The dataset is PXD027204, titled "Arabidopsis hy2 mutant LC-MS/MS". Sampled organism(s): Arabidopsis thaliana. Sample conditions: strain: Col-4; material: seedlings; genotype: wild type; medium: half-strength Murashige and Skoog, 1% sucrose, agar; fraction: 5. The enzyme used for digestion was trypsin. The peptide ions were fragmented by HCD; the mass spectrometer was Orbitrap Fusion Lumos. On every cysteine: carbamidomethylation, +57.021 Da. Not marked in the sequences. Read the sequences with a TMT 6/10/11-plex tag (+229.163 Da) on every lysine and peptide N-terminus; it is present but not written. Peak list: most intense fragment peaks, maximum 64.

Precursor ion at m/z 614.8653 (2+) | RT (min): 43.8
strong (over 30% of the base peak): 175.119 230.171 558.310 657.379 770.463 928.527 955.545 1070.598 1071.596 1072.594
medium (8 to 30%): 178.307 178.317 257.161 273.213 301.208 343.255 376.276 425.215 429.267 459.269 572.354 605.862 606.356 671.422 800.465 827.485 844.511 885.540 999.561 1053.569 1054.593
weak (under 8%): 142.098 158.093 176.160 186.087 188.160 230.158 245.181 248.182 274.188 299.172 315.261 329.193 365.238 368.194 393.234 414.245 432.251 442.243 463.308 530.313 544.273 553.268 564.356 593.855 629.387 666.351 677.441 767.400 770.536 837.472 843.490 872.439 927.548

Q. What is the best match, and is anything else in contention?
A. AQEVLGQVR
Estimated confidence: firm
Close rivals: none in contention

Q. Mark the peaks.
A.
175.119	y1
274.188	y2
459.269	y4
572.354	y5
671.422	y6
800.465	y7
928.527	y8
301.208	b1
429.267	b2
558.310	b3
657.379	b4
770.463	b5
827.485	b6
955.545	b7
158.093	y1-NH3
257.161	y2-NH3
442.243	y4-NH3
273.213	a1
530.313	a3
629.387	a4
927.548	a7
605.862	prec-H2O++
606.356	prec-NH3++
186.087	GQ internal
299.172	LGQ internal
230.171	tag ion

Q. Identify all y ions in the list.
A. y1, y2, y4, y5, y6, y7 and y8.

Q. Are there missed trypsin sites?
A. The peptide contains none.